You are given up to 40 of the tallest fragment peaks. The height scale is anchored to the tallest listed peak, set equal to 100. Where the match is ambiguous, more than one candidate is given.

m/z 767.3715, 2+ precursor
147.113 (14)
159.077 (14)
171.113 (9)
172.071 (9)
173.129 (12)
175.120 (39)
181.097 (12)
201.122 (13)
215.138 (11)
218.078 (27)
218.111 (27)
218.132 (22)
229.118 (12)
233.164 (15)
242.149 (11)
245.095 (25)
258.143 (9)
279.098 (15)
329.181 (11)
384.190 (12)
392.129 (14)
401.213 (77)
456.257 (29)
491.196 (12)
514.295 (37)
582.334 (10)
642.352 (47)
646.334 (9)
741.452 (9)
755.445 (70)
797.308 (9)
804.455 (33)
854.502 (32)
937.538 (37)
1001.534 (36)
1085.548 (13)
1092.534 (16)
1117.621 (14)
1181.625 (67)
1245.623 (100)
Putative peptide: SSNPM[Oxidation]M[Oxidation]VLQLPER
Confidence: almost certain
PTMs: oxidation on M5 and oxidation on M6 | Chemical formula: C63H108N18O22S2 | Calculated mass: 1532.7327 Da | Mass error: -2.8 ppm | Bonds covered: 8 of 12 | Protein match: mRNA export factor RAE1 (RAE1, P78406) | Location: 160-172
Identified fragments: 175.120: y1 | 401.213: y3 | 514.295: y4 | 642.352: y5 | 755.445: y6 | 854.502: y7 | 1001.534: y8 | 1245.623: y10 | 384.190: y3-NH3 | 937.538: y8-CH4SO | 1181.625: y10-CH4SO | 242.149: internal LQ | 245.095: internal PM[Oxidation] | 392.129: internal PM[Oxidation]M[Oxidation] | 491.196: internal PM[Oxidation]M[Oxidation]V

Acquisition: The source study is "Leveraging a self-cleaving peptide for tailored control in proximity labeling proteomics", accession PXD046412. The sample comes from Homo sapiens. Sample details: material: cells; extract: streptavidin pull-down of biotinylated proteins. The digestion used trypsin. Data were collected on Q Exactive HF. Peaks come from MaxQuant's processed lists, in which most multiply charged fragments are given as 1+.